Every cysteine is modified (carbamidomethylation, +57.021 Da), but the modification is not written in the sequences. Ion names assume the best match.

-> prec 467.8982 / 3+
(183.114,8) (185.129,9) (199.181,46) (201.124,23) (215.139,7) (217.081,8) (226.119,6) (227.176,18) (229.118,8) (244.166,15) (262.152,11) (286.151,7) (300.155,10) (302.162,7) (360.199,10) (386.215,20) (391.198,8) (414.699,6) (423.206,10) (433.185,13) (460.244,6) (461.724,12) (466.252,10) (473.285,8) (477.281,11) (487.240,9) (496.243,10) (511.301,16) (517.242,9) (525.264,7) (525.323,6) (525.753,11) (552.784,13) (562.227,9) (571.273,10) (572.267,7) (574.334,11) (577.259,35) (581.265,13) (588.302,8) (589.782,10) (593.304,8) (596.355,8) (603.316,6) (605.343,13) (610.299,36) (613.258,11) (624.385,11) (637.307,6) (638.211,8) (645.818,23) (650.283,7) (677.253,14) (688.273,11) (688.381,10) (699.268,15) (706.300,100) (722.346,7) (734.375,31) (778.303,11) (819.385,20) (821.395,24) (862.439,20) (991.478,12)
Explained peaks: {"y4": 511.301, "b5": 677.253, "b3": 433.185, "b6": 778.303, "b5-CH4SO": 613.258, "y5": 624.385, "b4": 562.227, "b2": 286.151}
Top candidate: REM(+15.99)EDTLNHLK
Reliability: very likely
Modified residues: oxidation on M3 | Error: +0.7 ppm | Bonds covered: 6 of 10 | Protein: Insulin-like growth factor-binding protein 3 (IGFBP3, P17936) | Residues: 215-225 | Organism: Homo sapiens | Measured neutral mass: 1400.673 Da | Order not fixed by the main ion series: R1-E2, N8-K11

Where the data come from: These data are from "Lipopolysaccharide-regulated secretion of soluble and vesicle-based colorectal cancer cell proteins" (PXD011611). Material from Homo sapiens was analysed. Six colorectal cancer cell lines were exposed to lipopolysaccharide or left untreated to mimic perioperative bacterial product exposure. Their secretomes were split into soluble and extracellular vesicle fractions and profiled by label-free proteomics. Recorded for this sample: health: colorectal cancer. Cleavage enzyme: trypsin. The instrument was Q Exactive, and the fragmentation method was HCD.